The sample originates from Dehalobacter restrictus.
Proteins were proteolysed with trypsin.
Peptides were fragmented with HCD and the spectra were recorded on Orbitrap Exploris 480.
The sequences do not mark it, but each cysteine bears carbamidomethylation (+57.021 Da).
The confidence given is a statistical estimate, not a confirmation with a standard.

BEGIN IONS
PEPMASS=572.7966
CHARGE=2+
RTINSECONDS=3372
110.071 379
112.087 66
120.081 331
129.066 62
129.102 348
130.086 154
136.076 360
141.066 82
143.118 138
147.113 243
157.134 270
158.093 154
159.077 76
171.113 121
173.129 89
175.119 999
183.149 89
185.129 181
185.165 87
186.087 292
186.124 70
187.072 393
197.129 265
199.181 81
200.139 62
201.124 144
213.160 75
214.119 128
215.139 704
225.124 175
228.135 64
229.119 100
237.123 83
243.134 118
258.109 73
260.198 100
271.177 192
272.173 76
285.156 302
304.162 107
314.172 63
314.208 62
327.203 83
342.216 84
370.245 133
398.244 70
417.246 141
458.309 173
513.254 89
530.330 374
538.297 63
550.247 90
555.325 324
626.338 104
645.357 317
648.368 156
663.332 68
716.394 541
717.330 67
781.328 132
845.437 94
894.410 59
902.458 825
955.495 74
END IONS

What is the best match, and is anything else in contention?
ELGEADLLER
Estimated confidence: 99%

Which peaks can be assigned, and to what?
175.119 -> y1 | 304.162 -> y2 | 417.246 -> y3 | 530.330 -> y4 | 645.357 -> y5 | 716.394 -> y6 | 845.437 -> y7 | 902.458 -> y8 | 243.134 -> b2 | 158.093 -> y1-NH3 | 225.124 -> b2-H2O | 215.139 -> a2 | 258.109 -> int GEA | 112.087 -> imm(R-NH3)

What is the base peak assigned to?
The signal at m/z 175.119 is annotated y1: the last residue (R), charge 1+.

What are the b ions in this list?
b2.

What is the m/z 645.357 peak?
Peak at m/z 645.357, assigned y5: the last 5 residues (DLLER), charge 1+.